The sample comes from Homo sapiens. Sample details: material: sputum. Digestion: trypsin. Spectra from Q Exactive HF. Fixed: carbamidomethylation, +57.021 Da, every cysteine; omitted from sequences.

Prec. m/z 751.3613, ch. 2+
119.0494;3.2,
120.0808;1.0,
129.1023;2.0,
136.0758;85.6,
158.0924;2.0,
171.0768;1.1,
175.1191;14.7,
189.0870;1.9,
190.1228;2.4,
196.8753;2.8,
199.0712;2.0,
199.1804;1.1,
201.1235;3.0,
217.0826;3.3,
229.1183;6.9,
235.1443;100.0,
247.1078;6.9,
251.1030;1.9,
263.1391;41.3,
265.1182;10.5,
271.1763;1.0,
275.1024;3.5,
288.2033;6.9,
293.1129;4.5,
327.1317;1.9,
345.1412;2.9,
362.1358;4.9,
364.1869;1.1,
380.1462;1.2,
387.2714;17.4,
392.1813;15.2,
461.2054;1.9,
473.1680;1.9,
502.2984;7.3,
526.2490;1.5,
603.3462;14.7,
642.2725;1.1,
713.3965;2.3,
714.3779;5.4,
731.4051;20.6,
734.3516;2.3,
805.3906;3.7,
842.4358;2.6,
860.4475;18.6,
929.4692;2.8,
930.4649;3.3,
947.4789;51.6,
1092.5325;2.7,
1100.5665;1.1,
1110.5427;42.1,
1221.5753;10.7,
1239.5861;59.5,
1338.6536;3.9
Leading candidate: YVEYSEQTDVLR (very high, 99%)
Modifications: none | Precursor mass error: -1.1 ppm | Matched intensity: 94% | Cleavages seen: 11 of 11 | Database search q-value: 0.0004 | Specificity: one end was not made by the enzyme
Peak annotations:
175.1191: y_1
288.2033: y_2
387.2714: y_3
502.2984: y_4
603.3462: y_5
731.4051: y_6
860.4475: y_7
947.4789: y_8
1110.5427: y_9
1239.5861: y_10
1338.6536: y_11
263.1391: b_2
392.1813: b_3
642.2725: b_5
158.0924: y_1-NH3
271.1763: y_2-NH3
713.3965: y_6-H2O
714.3779: y_6-NH3
842.4358: y_7-H2O
929.4692: y_8-H2O
1092.5325: y_9-H2O
1221.5753: y_10-H2O
235.1443: a_2
364.1869: a_3
189.0870: int SE-CO
199.0712: int SE-H2O
201.1235: int VE-CO
217.0826: int SE
229.1183: int VE
251.1030: int YS
265.1182: int EY-CO
275.1024: int EY-H2O
293.1129: int EY
327.1317: int SEQ-H2O
345.1412: int SEQ
362.1358: int EYS-H2O
380.1462: int EYS
136.0758: immonium Y